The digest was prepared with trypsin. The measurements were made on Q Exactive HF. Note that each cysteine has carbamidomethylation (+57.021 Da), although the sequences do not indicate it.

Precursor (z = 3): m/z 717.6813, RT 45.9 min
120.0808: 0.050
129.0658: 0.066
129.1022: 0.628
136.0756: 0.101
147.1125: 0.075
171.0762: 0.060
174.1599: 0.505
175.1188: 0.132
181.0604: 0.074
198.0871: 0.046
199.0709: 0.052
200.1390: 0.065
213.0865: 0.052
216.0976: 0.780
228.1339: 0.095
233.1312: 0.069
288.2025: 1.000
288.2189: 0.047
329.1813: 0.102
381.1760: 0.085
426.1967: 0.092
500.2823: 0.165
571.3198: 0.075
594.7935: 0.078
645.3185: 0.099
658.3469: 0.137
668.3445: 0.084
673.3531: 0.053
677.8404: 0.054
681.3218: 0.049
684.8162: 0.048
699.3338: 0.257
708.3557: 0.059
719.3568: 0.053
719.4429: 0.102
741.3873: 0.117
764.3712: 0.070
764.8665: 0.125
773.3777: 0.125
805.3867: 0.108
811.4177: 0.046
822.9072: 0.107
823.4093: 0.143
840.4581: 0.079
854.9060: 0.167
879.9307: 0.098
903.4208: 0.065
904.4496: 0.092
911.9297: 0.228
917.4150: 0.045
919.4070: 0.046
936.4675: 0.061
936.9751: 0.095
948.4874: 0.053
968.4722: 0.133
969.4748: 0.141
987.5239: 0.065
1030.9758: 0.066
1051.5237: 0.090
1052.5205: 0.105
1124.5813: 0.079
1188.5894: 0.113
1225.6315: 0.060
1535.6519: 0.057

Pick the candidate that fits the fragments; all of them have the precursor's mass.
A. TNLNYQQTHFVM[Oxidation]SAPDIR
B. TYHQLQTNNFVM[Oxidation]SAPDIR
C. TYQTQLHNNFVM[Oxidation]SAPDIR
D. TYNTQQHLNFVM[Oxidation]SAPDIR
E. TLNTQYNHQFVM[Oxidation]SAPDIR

Final answer: A, TNLNYQQTHFVM[Oxidation]SAPDIR. Count of matched b and y ions: 17 for A, 9 for B, 9 for C, 9 for D and 10 for E.

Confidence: confident, 99%
What each peak is: 175.1188 y1+ | 288.2025 y2+ | 500.2823 y4+ | 571.3198 y5+ | 658.3469 y6+ | 805.3867 y7+ | 904.4496 y8+ | 1051.5237 y9+ | 1188.5894 y10+ | 594.7935 y10++ | 645.3185 y11++ | 773.3777 y13++ | 854.9060 y14++ | 911.9297 y15++ | 968.4722 y16++ | 216.0976 b2+ | 329.1813 b3+ | 741.3873 y7-CH4SO+ | 840.4581 y8-CH4SO+ | 987.5239 y9-CH4SO+ | 1124.5813 y10-CH4SO+ | 1225.6315 y11-CH4SO+ | 764.3712 y13-H2O++ | 764.8665 y13-NH3++ | 822.9072 y14-CH4SO++ | 879.9307 y15-CH4SO++ | 903.4208 y15-NH3++ | 936.4675 y16-CH4SO++ | 198.0871 b2-H2O+ | 199.0709 b2-NH3+ | 426.1967 b4-NH3+ | 200.1390 internal NL-CO | 213.0865 internal PD | 228.1339 internal NL | 120.0808 Imm-F | 136.0756 Imm-Y | 823.4093 y14-CH4SO++ isotope | 936.9751 y16-CH4SO++ isotope | 1052.5205 y9+ isotope